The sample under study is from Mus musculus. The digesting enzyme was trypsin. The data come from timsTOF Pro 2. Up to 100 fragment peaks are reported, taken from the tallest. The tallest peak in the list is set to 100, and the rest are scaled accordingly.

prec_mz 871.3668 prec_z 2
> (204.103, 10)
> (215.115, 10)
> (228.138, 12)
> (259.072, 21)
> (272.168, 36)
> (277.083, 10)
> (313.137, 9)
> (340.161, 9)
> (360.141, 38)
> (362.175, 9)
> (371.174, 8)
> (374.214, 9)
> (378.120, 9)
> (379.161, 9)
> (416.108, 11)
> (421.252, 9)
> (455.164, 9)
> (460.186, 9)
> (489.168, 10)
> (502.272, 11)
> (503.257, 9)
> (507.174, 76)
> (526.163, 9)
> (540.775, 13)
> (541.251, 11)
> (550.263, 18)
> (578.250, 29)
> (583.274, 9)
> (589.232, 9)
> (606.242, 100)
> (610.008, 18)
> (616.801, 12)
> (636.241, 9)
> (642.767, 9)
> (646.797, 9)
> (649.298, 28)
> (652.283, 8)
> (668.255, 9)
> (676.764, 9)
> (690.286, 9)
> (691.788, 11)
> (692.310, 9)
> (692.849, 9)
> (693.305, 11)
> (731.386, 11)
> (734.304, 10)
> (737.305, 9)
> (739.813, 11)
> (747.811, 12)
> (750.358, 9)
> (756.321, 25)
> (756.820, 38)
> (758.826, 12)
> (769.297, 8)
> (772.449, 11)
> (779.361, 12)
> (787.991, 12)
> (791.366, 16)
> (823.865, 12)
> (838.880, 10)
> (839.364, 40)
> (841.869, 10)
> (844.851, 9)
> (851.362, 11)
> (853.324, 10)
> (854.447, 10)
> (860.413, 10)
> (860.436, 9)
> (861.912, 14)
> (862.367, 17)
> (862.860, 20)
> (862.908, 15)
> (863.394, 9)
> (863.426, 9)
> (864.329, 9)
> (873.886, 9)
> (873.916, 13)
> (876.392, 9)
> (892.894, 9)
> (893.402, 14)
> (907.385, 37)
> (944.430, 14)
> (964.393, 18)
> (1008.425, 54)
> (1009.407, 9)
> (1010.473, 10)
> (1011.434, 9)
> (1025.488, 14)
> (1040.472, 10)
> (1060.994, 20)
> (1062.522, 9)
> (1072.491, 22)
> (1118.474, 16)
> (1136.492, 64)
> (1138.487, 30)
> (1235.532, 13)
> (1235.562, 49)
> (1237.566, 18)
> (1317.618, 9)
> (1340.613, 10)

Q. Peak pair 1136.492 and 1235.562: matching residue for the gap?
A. The gap is 99.070, which matches valine (V), residue mass 99.068.

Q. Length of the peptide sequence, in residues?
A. Number of residues: 14.

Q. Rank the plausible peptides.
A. TEEM[+15.9949]VQTEEM[+15.9949]ETPR (confidence 0.99)

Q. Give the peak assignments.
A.
y_2 272.168
b_3 360.141
b_4-H2O 489.168
b_4 507.174
a_5 578.250
b_5 606.242
y_5 649.298
b_6 734.304
y_12-NH3²⁺ 747.811
y_12²⁺ 756.321
y_12²⁺ M+1 756.820
prec-CH4SO²⁺ 839.364
prec-H2O²⁺ 862.367
prec-NH3²⁺ 862.860
y_7 907.385
y_8-CH4SO 944.430
b_8 964.393
y_8 1008.425
y_9-CH4SO 1072.491
y_9-H2O 1118.474
y_9 1136.492
y_10 1235.562

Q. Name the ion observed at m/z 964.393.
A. m/z 964.393 represents b_8, namely the first 8 residues (TEEMVQTE), charge 1+.

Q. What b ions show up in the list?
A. b3, b4, b5, b6 and b8.

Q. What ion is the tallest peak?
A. mz=606.242; ion=b_5; description=the first 5 residues (TEEMV), charge 1+